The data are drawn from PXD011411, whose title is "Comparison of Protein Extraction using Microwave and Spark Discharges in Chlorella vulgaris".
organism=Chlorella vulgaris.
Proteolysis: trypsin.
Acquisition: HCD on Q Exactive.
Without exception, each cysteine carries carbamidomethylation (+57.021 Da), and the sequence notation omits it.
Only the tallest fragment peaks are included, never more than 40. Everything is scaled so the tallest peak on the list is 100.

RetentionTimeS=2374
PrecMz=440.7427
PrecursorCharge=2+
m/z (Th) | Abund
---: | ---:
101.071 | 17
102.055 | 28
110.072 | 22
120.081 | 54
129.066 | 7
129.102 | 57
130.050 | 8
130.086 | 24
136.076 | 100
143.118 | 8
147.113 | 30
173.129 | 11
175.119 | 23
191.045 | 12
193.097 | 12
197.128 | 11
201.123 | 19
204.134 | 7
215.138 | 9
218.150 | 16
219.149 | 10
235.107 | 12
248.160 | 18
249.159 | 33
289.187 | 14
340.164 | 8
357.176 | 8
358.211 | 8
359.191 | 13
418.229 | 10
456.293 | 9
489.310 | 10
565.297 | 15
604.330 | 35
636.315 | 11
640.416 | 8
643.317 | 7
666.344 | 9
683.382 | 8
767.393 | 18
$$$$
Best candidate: LYDIQTK (secure)
Chemical formula: C40H65N9O13
Share of listed intensity explained: 49%
Protein's organism: Chlorella vulgaris
Observed mass: 879.471 Da
Peak labels:
* 101.071 = Imm-Q
* 129.102 = y1-H2O
* 130.086 = y1-NH3
* 136.076 = Imm-Y
* 147.113 = y1
* 248.160 = y2
* 249.159 = a2
* 357.176 = int(DIQ)
* 358.211 = y3-H2O
* 359.191 = y3-NH3
* 604.330 = y5
* 767.393 = y6